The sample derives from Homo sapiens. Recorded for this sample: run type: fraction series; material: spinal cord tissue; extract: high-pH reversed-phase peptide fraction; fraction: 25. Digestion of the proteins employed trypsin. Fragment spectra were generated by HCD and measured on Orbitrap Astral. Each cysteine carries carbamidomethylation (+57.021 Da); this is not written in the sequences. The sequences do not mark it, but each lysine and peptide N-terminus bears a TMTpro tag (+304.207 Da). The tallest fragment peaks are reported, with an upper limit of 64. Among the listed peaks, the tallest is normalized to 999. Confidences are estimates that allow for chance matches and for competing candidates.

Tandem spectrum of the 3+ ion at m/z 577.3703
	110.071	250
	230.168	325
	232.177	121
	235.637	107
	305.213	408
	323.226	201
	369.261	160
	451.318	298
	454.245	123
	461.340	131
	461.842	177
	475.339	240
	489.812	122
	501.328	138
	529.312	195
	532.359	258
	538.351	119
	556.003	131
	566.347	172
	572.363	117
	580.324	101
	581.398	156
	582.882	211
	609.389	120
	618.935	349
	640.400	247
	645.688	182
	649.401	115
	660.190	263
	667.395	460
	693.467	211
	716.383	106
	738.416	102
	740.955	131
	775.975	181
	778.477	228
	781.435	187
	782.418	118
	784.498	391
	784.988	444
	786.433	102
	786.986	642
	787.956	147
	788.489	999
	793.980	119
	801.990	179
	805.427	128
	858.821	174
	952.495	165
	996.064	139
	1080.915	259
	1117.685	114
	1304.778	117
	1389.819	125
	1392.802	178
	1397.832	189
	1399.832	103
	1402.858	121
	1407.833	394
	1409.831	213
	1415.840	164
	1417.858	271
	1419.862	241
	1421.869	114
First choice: KLVNTDK
Estimated confidence: very strong
Formula: C59[13C]21H139N13[15N]6O21; Bond coverage: 5 of 6; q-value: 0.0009; Protein: Protein transport protein Sec24D (SEC24D, O94855); Order not fixed by the main ion series: L2-V3
Ion assignments: 667.395 y3+, 305.213 intact tag, 451.318 y1+, 532.359 b4++, 640.400 b6++, 475.339 b3++, 582.882 b5++, 781.435 y4+, 566.347 y2+, 369.261 b1++